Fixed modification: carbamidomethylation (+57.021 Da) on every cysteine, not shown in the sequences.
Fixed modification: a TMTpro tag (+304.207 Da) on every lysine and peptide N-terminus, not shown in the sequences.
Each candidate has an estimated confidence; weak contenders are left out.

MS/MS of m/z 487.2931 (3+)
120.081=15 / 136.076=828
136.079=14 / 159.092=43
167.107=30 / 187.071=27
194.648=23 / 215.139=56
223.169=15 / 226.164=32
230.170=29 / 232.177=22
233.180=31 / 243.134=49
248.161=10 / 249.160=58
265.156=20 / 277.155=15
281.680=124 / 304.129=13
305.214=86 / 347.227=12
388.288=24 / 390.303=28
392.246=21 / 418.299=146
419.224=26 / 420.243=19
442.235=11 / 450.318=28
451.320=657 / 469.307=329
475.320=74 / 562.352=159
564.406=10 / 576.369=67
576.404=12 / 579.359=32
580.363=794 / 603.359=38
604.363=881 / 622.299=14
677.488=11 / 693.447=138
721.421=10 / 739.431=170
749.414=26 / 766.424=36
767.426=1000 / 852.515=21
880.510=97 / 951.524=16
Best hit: IGEYLEK (confidence 98%)
Mods: only the fixed ones | Mass error: -0.3 ppm | Share of listed intensity explained: 86% | Bond coverage: 6 of 6 | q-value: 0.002 | Precursor neutral mass: 1458.857 Da | Residues whose order the peaks leave open: none
Peak annotations:
120.081=15 <?> / 136.076=828 <immonium Y>
136.079=14 <?> / 159.092=43 <?>
167.107=30 <?> / 187.071=27 <GE internal>
194.648=23 <?> / 215.139=56 <LE-CO internal>
223.169=15 <?> / 226.164=32 <y1²⁺>
230.170=29 <?> / 232.177=22 <?>
233.180=31 <?> / 243.134=49 <LE internal>
248.161=10 <?> / 249.160=58 <YL-CO internal>
265.156=20 <?> / 277.155=15 <YL internal>
281.680=124 <y2-H2O²⁺> / 304.129=13 <?>
305.214=86 <cleaved tag> / 347.227=12 <y3²⁺>
388.288=24 <?> / 390.303=28 <a1>
392.246=21 <?> / 418.299=146 <b1>
419.224=26 <?> / 420.243=19 <y4-NH3²⁺>
442.235=11 <?> / 450.318=28 <?>
451.320=657 <y1> / 469.307=329 <?>
475.320=74 <b2> / 562.352=159 <y2-H2O>
564.406=10 <?> / 576.369=67 <a3>
576.404=12 <?> / 579.359=32 <?>
580.363=794 <y2> / 603.359=38 <?>
604.363=881 <b3> / 622.299=14 <?>
677.488=11 <?> / 693.447=138 <y3>
721.421=10 <?> / 739.431=170 <a4>
749.414=26 <b4-H2O> / 766.424=36 <?>
767.426=1000 <b4> / 852.515=21 <a5>
880.510=97 <b5> / 951.524=16 <?>

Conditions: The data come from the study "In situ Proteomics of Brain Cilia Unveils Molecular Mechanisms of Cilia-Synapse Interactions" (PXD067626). The sample is from Mus musculus. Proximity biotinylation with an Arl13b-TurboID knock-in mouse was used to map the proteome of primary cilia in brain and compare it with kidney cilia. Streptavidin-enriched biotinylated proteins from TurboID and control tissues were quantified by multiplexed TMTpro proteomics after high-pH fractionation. Sample details: extract: streptavidin-enriched biotinylated proteins; fraction: fraction 6. The digestion used trypsin. The fragmentation method was HCD.